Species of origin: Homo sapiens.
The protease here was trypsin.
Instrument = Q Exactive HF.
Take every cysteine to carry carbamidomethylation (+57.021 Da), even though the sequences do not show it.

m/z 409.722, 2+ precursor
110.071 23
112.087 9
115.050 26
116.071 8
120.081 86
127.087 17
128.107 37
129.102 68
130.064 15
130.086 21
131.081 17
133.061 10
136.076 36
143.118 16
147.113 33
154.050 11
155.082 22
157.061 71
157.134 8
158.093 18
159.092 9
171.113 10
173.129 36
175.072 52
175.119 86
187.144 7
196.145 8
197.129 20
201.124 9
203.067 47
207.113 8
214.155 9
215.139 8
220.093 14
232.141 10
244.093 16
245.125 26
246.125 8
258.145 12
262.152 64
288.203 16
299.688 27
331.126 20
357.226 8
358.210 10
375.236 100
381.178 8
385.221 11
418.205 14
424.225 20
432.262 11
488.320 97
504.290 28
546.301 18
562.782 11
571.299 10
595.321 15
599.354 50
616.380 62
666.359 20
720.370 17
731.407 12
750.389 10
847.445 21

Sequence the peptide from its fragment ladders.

The precursor appears at m/z 409.722 with charge 2+; its neutral mass is 817.429 Da.

The y ions, taken from the C-terminus, build up from water plus a proton (19.018):
y1 175.119: +156.101 = R
y2 262.152: +87.033 = S
y3 375.236: +113.084 = L/I
y4 488.320: +113.084 = L/I
y5 616.380: +128.060 = Q
y6 731.407: +115.027 = D
What remains between the final y ion and the whole peptide (MH+)? 87.03 = S

b series, read from the N-terminus, starting from a proton (1.007):
b2 203.067: +202.060 = a gap, perhaps A + M, or D + S
b3 331.126: +128.059 = Q

Matched peptide: SDQLLSR. Calculated mass: 817.429 Da. Telling L from I takes more than these masses.

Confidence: secure, 99%
Explained peaks: y1 at 175.12; y2 at 262.15; y3 at 375.24; y4 at 488.32; y5 at 616.38; y6 at 731.41; b2 at 203.07; b3 at 331.13; y1-NH3 at 158.09; y2-NH3 at 245.13; y3-H2O at 357.23; y3-NH3 at 358.21; y5-NH3 at 599.35; y5-H2O++ at 299.69; a2 at 175.07; int LS-CO at 173.13; int LS at 201.12; int DQ at 244.09; Imm-R-NH3 at 112.09